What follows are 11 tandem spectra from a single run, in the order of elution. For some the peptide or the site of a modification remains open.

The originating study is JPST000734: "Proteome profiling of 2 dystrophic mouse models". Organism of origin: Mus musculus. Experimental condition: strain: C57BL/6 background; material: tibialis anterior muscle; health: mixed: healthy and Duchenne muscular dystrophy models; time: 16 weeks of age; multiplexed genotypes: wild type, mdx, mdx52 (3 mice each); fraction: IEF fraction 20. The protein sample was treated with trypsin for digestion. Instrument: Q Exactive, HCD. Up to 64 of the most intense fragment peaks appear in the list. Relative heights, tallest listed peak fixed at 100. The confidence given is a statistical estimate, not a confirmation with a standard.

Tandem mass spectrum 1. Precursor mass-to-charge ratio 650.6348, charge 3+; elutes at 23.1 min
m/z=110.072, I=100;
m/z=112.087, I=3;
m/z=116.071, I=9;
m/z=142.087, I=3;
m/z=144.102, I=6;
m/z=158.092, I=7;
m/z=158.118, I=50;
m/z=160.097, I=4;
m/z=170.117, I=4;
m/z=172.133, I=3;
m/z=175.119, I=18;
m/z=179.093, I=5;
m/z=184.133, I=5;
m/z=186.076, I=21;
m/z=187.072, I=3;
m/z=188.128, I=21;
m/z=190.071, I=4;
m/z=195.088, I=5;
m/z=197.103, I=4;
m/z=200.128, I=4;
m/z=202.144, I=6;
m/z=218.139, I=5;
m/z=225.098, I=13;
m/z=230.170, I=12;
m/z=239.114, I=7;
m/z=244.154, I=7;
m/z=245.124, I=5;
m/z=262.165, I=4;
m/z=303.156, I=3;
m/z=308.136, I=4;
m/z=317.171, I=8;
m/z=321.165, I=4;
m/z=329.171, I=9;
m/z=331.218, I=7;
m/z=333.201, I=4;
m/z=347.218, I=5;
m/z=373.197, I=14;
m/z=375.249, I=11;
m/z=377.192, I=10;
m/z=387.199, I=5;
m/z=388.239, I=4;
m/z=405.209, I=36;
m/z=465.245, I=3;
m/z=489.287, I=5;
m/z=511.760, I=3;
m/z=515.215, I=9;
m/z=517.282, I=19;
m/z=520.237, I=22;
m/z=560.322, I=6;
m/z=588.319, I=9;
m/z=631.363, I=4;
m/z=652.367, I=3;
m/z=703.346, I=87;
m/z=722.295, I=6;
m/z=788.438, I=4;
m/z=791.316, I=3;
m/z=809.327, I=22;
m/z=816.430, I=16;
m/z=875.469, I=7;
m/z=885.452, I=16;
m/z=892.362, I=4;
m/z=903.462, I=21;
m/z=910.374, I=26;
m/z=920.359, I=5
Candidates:
  (+229.16)-TGEADLSHTSSDDE(+14.02)SR: 90%
Precursor mass error: +0.7 ppm | Intensity explained: 67% | Cleavages seen: 13 of 15 | Neutral mass: 1948.883 Da
Identified fragments: H immonium (110.072), R-NH3 immonium (112.087), y1-NH3 (158.092), y1 (175.119), int. GE (187.072), int. SH-CO (197.103), int. SH (225.098), tag ion (230.170), int. HT (239.114), y2-NH3 (245.124), b1 (331.218), y3-H2O (387.199), b2 (388.239), y3 (405.209), a3 (489.287), b8-H2O 2+ (511.760), y9-H2O 2+ (515.215), b3 (517.282), y4 (520.237), a4 (560.322), b4 (588.319), b5 (703.346), y6 (722.295), a6 (788.438), y7-H2O (791.316), y7 (809.327), b6 (816.430), a7 (875.469), b7-H2O (885.452), y8-H2O (892.362), b7 (903.462), y8 (910.374)

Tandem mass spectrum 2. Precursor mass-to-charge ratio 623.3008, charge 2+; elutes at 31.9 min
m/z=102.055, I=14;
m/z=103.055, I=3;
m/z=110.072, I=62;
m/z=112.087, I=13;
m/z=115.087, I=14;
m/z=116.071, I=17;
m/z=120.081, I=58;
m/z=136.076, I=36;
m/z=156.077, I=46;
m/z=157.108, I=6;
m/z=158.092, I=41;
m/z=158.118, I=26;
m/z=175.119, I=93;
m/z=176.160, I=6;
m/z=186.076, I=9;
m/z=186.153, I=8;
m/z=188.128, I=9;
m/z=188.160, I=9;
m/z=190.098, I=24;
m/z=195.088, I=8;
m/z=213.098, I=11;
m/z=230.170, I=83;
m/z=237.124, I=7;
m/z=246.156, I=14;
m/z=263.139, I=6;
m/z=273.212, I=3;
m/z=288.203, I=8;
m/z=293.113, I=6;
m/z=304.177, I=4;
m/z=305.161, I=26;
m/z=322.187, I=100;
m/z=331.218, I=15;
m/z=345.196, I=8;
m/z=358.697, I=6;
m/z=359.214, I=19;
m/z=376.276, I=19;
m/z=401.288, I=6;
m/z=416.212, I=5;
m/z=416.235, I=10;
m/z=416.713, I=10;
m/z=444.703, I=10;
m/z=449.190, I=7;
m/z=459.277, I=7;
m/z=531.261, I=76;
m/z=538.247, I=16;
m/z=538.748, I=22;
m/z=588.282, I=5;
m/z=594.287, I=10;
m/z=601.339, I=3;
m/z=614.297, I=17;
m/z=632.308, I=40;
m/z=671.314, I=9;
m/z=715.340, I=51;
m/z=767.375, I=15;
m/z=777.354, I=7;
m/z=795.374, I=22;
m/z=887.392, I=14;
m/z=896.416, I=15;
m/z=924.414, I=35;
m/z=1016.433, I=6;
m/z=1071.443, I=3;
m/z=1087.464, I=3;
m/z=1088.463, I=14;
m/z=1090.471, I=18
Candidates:
  (+229.16)-EGDTYEFR: 99%
Precursor mass error: -0.5 ppm | Intensity explained: 62% | Cleavages seen: 7 of 7 | Neutral mass: 1244.587 Da
Identified fragments: E immonium (102.055), R-NH3 immonium (112.087), F immonium (120.081), Y immonium (136.076), y1-H2O (157.108), y1-NH3 (158.092), y1 (175.119), tag ion (230.170), int. YE (293.113), y2-H2O (304.177), y2-NH3 (305.161), y2 (322.187), a1 (331.218), b1 (359.214), b2 (416.235), b3 (531.261), y4 (614.297), b4 (632.308), y5 (715.340), a5 (767.375), b5 (795.374), y7 (887.392), a6 (896.416), b6 (924.414)

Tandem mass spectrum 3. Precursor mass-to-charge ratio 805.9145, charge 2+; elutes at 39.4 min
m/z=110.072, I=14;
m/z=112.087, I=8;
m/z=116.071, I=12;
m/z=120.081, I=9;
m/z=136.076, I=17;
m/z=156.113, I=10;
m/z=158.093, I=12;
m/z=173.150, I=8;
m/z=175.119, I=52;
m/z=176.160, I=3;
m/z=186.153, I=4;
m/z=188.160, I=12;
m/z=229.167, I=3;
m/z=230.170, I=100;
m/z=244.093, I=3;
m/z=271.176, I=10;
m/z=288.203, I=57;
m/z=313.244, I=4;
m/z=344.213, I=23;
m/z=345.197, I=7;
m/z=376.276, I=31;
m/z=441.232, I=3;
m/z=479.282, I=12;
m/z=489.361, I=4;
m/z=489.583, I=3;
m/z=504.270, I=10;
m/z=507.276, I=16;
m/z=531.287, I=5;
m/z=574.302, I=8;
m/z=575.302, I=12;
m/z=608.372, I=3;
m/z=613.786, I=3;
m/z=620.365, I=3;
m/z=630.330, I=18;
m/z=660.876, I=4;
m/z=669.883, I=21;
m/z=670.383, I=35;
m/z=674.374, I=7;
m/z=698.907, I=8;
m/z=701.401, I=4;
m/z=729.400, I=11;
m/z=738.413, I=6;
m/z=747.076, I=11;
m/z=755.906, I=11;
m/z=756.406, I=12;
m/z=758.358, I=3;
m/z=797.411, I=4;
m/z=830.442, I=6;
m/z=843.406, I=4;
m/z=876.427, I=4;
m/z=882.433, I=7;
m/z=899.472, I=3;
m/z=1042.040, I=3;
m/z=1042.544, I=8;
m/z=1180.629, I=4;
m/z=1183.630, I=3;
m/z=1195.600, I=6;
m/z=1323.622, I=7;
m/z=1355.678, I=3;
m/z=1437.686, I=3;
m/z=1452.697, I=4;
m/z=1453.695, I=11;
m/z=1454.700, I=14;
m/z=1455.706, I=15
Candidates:
  (+229.16)-GDK(+100.02)VTSYGGELR: 90%
Precursor mass error: -0.4 ppm | Intensity explained: 43% | Cleavages seen: 6 of 11 | Neutral mass: 1609.814 Da
Identified fragments: R-NH3 immonium (112.087), Y immonium (136.076), y1-NH3 (158.093), y1 (175.119), tag ion (230.170), int. GGE (244.093), y2-NH3 (271.176), y2 (288.203), y5 (531.287), b3 (630.330), a4 (701.401), b4 (729.400), b5 (830.442), y8 (882.433), b6-H2O (899.472), b10 (1323.622)

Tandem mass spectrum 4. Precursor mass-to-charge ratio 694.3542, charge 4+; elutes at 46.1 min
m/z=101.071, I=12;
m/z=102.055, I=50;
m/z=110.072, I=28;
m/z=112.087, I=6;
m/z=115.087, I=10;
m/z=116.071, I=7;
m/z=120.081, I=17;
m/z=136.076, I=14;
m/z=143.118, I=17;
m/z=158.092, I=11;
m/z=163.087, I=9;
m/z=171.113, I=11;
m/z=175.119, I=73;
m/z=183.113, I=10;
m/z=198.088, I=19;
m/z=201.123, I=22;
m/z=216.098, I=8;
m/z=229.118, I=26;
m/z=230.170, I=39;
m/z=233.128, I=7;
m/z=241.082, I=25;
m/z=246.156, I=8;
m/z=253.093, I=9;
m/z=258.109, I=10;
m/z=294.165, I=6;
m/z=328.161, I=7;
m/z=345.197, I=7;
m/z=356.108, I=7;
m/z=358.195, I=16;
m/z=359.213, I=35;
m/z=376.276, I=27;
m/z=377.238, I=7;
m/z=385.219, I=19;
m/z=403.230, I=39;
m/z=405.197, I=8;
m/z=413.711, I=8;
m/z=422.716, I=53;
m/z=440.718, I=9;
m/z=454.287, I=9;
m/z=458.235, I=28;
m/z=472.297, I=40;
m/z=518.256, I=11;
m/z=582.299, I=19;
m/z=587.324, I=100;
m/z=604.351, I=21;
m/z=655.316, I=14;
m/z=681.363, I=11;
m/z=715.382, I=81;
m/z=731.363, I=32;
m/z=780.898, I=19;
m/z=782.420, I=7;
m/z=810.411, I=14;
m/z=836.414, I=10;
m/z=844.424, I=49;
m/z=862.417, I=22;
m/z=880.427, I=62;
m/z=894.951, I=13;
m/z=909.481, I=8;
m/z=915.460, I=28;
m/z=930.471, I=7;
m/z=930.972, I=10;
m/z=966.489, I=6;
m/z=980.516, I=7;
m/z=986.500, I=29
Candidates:
  (+229.16)-EIDQEAAVEVSQLRD(-18.01)PQHDLDR: 70%
  (+229.16)-EIDQEAAVEVS(-18.01)QLRDPQHDLDR: 15%
The fragments leave the site open.
Neutral mass: 2773.388 Da
Identified fragments (first sequence): Q immonium (101.071), E immonium (102.055), H immonium (110.072), R-NH3 immonium (112.087), int. AV-CO (143.118), y1-NH3 (158.092), int. AV (171.113), y1 (175.119), int. SQ-H2O (198.088), int. ID-CO (201.123), int. SQ (216.098), int. ID (229.118), tag ion (230.170), int. HD (253.093), int. QE (258.109), y5 2+ (328.161), b1 (359.213), y3-H2O (385.219), y3 (403.230), y7 2+ (440.718), b2-H2O (454.287), b2 (472.297), y4 (518.256), b3 (587.324), y5 (655.316), b4 (715.382), y12 2+ (731.363), y13 2+ (780.898), y14-H2O 2+ (836.414), b5 (844.424), y7-H2O (862.417), y7 (880.427), y15 2+ (894.951), b6 (915.460), y16 2+ (930.471), y16 2+ isotope (930.972), b7 (986.500)

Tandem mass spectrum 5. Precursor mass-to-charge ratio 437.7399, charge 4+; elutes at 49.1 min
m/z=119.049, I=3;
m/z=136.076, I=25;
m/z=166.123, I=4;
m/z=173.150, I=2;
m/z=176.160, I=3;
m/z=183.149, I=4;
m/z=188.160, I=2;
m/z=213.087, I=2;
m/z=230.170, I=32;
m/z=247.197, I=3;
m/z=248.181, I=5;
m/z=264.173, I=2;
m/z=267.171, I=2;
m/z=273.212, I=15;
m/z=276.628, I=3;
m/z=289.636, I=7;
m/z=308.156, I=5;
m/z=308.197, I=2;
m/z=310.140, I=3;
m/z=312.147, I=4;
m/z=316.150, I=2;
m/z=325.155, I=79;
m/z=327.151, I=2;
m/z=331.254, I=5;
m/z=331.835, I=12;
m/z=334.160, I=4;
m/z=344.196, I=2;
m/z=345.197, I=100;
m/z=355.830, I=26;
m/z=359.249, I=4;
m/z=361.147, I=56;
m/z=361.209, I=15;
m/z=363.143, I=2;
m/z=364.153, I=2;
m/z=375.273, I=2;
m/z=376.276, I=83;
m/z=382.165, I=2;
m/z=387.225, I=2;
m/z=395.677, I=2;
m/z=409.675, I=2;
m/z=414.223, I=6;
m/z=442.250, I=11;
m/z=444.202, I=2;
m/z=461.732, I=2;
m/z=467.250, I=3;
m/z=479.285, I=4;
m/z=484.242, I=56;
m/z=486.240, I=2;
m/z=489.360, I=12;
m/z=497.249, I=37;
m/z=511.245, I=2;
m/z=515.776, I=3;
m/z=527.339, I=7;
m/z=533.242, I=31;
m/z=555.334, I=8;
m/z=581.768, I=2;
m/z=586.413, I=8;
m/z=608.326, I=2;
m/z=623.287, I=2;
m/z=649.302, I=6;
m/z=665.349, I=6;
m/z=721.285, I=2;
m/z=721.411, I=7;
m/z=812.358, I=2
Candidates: unassigned
Neutral mass: 1746.930 Da

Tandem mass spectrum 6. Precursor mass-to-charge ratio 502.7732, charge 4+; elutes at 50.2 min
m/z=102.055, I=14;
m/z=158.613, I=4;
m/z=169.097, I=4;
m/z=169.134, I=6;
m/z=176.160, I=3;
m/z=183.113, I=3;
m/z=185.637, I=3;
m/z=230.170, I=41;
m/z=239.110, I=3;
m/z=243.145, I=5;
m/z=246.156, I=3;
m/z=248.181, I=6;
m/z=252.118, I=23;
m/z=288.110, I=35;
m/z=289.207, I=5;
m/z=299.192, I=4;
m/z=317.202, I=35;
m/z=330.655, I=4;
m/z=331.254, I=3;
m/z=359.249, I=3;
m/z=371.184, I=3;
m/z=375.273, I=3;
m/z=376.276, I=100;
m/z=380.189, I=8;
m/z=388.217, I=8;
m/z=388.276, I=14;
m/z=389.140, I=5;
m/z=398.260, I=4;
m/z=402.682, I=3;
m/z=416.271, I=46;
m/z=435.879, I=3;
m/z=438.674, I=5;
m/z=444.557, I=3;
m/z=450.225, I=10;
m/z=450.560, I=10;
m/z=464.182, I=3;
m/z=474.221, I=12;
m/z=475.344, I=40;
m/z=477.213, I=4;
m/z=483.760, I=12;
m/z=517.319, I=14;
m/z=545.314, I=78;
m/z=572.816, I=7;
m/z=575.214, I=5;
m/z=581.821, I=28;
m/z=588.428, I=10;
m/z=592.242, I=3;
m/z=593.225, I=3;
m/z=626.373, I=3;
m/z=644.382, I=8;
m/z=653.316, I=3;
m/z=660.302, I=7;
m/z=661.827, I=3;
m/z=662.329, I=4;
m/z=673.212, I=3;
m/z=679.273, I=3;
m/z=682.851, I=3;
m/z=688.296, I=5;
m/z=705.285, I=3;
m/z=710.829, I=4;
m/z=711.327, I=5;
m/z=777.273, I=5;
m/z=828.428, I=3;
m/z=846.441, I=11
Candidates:
  (+229.16)-SVEVSDPVPAGDLVK(+229.16) with a calcium ion in place of two protons (+37.947 Da) (unlocalised): 90%
Neutral mass: 2007.064 Da
Identified fragments: E immonium (102.055), int. PA (169.097), tag ion (230.170), a1 (289.207), b1 (317.202), y1-NH3 (359.249), y1 (376.276), a2 (388.276), b2-H2O (398.260), b2 (416.271), y2 (475.344), y7 2+ (483.760), a3 (517.319), b3 (545.314), y9-H2O 2+ (572.816), int. PVPAGD(+37.95) (575.214), y9 2+ (581.821), y3 (588.428), b4-H2O (626.373), b4 (644.382), y11 2+ (682.851), b6-H2O (828.428), b6 (846.441)

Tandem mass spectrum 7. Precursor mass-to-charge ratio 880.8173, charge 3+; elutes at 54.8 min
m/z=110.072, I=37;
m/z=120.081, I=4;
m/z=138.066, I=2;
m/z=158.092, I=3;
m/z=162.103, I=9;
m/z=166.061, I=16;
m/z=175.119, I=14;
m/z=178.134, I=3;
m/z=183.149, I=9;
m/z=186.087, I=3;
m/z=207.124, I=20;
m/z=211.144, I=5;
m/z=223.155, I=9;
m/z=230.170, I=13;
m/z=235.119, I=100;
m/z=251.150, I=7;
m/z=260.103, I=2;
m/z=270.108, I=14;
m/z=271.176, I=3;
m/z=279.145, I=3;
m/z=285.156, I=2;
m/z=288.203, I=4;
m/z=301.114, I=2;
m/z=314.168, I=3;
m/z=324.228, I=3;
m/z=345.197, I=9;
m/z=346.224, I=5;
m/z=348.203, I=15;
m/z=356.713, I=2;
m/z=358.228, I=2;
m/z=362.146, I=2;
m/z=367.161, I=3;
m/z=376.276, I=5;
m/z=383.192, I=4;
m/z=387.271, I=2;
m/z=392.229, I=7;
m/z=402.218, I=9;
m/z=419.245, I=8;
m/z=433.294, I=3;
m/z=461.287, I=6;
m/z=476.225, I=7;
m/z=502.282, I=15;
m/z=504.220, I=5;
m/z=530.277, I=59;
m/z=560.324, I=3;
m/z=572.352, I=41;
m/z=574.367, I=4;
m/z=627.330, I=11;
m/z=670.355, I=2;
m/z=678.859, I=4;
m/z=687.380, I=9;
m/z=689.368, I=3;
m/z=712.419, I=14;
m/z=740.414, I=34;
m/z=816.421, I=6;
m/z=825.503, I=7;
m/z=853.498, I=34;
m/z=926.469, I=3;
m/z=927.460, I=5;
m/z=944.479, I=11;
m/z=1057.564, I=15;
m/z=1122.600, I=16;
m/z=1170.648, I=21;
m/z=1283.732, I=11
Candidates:
  (+229.16)-DGQPILPGDPHILLQEDGQVLR as its M+1 isotope: 99%
Intensity explained: 87% | Cleavages seen: 17 of 21 | Neutral mass: 2639.430 Da (M+1 peak)
Identified fragments: H immonium (110.072), y1-NH3 (158.092), y1 (175.119), int. PI-CO (183.149), int. GQ (186.087), int. PH-CO (207.124), int. PI (211.144), int. HI-CO (223.155), tag ion (230.170), int. PH (235.119), int. HI (251.150), int. PGD (270.108), y2-NH3 (271.176), int. GQV (285.156), y2 (288.203), int. DGQ (301.114), int. PIL (324.228), b1 (345.197), int. PHI (348.203), int. PGDP (367.161), int. LPGD (383.192), y3 (387.271), b2 (402.218), int. PHIL (461.287), a3 (502.282), int. PGDPH (504.220), b3 (530.277), y5 (572.352), int. PHILL (574.367), b4 (627.330), y6-NH3 (670.355), b11 2+ (678.859), y6 (687.380), a5 (712.419), b5 (740.414), y7 (816.421), a6 (825.503), b6 (853.498), y8-H2O (926.469), y8-NH3 (927.460), y8 (944.479), y9 (1057.564), b9 (1122.600), y10 (1170.648), y11 (1283.732)

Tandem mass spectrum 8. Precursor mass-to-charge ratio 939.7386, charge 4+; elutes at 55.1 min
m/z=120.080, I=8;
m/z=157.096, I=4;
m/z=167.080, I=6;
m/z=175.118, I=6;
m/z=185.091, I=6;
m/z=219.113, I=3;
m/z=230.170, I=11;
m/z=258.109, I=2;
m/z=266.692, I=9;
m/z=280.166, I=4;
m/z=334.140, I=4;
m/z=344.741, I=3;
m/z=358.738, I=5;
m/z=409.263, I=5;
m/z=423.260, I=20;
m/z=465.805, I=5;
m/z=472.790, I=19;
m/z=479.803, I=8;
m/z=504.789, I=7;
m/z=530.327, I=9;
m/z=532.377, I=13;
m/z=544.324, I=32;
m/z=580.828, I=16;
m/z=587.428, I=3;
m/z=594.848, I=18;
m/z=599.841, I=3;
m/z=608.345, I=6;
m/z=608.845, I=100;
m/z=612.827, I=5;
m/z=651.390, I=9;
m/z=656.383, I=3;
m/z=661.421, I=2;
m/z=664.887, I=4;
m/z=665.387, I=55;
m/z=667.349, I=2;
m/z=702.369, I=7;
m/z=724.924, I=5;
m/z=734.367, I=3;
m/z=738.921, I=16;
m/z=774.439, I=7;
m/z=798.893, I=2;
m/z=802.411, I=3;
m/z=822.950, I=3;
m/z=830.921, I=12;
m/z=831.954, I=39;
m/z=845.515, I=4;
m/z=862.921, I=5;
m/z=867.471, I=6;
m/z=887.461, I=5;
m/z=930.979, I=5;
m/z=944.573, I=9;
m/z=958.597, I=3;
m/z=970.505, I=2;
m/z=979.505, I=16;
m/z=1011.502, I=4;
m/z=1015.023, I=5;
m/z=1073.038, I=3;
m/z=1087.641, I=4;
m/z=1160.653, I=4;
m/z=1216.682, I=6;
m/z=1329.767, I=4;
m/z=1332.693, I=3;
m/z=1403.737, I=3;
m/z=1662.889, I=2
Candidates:
  (+229.16)-K(+229.16)EELEELFADAPSLGAEAGDTDM(+15.99)SIEK(+229.16)R as its M+1 isotope: 99%
Intensity explained: 84% | Cleavages seen: 19 of 27 | Neutral mass: 3754.925 Da (M+1 peak)
Identified fragments: F immonium (120.080), int. PS-CO (157.096), int. PS-H2O (167.080), y1 (175.118), int. PS (185.091), int. FA (219.113), tag ion (230.170), int. ADA (258.109), y2 2+ (266.692), int. FAD (334.140), b2 2+ (358.738), b3 2+ (423.260), y6-CH4SO 2+ (472.790), b4 2+ (479.803), y6 2+ (504.789), y2 (532.377), b5 2+ (544.324), y8-CH4SO 2+ (580.828), b1 (587.428), b6-H2O 2+ (599.841), b6 2+ (608.845), y8 2+ (612.827), b7-H2O 2+ (656.383), y3 (661.421), b7 2+ (665.387), y11-CH4SO 2+ (702.369), y11 2+ (734.367), b8 2+ (738.921), b9 2+ (774.439), y12 2+ (798.893), b10-H2O 2+ (822.950), y14-CH4SO 2+ (830.921), b10 2+ (831.954), b3 (845.515), y14 2+ (862.921), b11 2+ (867.471), y6-CH4SO (944.573), b4 (958.597), y17-CH4SO 2+ (979.505), y17 2+ (1011.502), b5 (1087.641), y8-CH4SO (1160.653), b6 (1216.682), b7 (1329.767), y10-CH4SO (1332.693), y11-CH4SO (1403.737), b10 (1662.889)

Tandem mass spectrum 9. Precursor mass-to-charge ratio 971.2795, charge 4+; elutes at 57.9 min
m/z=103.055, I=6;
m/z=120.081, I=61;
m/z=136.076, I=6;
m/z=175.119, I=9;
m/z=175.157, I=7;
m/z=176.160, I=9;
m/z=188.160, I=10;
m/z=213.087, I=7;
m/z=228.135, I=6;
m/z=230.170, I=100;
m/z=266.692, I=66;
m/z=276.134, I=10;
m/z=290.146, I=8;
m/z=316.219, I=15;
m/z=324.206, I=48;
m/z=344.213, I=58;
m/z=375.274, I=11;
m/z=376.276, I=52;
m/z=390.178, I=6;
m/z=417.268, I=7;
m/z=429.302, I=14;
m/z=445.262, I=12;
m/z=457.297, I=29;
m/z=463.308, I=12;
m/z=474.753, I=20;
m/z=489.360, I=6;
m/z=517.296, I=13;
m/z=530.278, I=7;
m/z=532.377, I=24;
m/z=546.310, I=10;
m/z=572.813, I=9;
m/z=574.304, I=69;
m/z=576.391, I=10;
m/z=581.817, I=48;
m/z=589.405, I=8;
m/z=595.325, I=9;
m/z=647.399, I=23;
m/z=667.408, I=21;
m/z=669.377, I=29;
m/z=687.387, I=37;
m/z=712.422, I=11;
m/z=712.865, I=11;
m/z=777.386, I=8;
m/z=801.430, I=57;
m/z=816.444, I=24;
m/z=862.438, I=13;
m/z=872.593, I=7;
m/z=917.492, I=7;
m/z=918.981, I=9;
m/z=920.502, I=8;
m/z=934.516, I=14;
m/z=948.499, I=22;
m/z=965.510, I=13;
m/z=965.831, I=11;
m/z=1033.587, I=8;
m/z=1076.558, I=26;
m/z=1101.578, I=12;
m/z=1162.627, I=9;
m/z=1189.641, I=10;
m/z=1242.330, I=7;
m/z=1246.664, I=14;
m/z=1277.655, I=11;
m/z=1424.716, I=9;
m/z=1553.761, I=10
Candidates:
  (+229.16)-NLPDFLGDLASEEDSIEK(+229.16)DK(+229.16)EEAAISK(+229.16) as its M+2 isotope: 90%
Intensity explained: 39% | Cleavages seen: 10 of 26 | Neutral mass: 3881.089 Da (M+2 peak)
Identified fragments: F immonium (120.081), tag ion (230.170), a1 (316.219), b1 (344.213), y1 (376.276), a2 (429.302), b2 (457.297), y2 (463.308), y3 (576.391), y8 2+ (667.408), b4 (669.377), int. K(+229.16)EEA (687.387), y13 3+ (712.422), b5 (816.444), b8 (1101.578)

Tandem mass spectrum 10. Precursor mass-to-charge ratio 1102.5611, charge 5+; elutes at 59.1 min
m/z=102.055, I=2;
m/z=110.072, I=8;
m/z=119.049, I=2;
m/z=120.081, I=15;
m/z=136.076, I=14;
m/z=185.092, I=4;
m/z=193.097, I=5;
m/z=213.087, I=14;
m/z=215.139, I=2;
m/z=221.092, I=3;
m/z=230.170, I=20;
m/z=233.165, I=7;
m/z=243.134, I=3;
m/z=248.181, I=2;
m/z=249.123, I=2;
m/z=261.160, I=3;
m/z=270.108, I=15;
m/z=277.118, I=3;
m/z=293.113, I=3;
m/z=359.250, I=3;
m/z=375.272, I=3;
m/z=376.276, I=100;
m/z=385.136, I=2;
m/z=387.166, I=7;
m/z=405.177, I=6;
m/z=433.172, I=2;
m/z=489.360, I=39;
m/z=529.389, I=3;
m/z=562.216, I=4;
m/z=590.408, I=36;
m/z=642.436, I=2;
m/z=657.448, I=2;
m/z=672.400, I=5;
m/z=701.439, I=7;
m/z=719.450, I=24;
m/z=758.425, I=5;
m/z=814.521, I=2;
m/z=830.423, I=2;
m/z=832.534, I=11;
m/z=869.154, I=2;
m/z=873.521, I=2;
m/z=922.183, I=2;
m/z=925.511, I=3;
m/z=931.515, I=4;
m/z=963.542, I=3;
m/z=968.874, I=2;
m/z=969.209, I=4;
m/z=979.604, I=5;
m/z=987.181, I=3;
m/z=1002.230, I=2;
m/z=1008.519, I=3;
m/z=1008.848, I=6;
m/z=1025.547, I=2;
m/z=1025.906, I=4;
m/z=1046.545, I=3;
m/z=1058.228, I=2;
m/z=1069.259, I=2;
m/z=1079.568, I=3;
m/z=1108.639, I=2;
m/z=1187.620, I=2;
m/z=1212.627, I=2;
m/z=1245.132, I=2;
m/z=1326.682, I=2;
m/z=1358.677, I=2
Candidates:
  (+229.16)-K(+229.16)LK(+229.16)PESM(+15.99)YETW(+31.99)EDDLDGIHIVAFAEEADPDGYEFLETLK(+229.16): 30%
Neutral mass: 5507.769 Da
Identified fragments: E immonium (102.055), H immonium (110.072), F immonium (120.081), Y immonium (136.076), int. DP-CO (185.092), int. GY-CO (193.097), int. DP (213.087), int. TL (215.139), int. GY (221.092), tag ion (230.170), int. FL-CO (233.165), int. LE (243.134), int. EF-CO (249.123), int. FL (261.160), int. PDG (270.108), int. EF (277.118), int. YE (293.113), y1-NH3 (359.250), y1 (376.276), int. DPDG (385.136), int. PDGY (433.172), y2 (489.360), b3 2+ (529.389), int. PDGYE (562.216), y3 (590.408), b5 2+ (642.436), y4-H2O (701.439), y4 (719.450), y5-H2O (814.521), y5 (832.534), y6 (979.604), b19 3+ (1008.519), b19 3+ isotope (1008.848), y7 (1108.639), b16 2+ (1358.677)

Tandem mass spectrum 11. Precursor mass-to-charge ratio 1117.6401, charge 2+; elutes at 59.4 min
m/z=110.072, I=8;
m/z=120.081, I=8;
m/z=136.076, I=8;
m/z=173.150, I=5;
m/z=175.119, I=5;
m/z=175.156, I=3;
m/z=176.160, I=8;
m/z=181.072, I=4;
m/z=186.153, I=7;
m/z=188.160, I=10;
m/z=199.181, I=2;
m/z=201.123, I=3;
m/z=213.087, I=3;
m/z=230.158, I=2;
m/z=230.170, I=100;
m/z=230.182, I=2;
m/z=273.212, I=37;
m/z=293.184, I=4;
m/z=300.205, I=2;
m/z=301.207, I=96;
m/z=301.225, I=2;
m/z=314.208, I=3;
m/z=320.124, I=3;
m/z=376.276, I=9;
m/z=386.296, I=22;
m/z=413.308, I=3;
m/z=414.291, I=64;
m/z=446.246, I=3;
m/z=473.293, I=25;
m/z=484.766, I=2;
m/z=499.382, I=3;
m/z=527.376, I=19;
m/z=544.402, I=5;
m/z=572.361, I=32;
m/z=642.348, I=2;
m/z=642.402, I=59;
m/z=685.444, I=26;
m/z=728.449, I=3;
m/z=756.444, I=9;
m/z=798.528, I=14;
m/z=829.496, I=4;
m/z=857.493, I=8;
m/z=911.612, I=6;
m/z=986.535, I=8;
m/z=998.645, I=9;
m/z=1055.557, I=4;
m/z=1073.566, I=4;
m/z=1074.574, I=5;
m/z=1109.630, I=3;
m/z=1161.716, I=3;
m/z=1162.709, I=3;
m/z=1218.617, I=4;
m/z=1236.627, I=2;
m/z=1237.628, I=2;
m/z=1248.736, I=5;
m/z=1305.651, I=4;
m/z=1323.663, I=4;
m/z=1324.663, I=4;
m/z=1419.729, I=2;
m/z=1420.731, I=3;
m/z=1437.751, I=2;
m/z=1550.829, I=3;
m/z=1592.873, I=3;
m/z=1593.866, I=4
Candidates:
  (+229.16)-AIIDNTESYSLLIVD(-18.01)K(+229.16): 90%
Precursor mass error: +2.0 ppm | Intensity explained: 86% | Cleavages seen: 15 of 15 | Neutral mass: 2233.266 Da
Identified fragments: Y immonium (136.076), int. SL (201.123), tag ion (230.170), a1 (273.212), b1 (301.207), int. SLL (314.208), y1 (376.276), a2 (386.296), b2 (414.291), y2 (473.293), a3 (499.382), b3 (527.376), y3 (572.361), b4 (642.402), y4 (685.444), a5 (728.449), b5 (756.444), y5 (798.528), a6 (829.496), b6 (857.493), y6 (911.612), b7 (986.535), y7 (998.645), b8-H2O (1055.557), b8 (1073.566), b8 isotope (1074.574), y8 (1161.716), b9-H2O (1218.617), b9 (1236.627), b9 isotope (1237.628), y9 (1248.736), b10-H2O (1305.651), b10 (1323.663), b10 isotope (1324.663), b11-NH3 (1419.729), y12 (1592.873), y12 isotope (1593.866)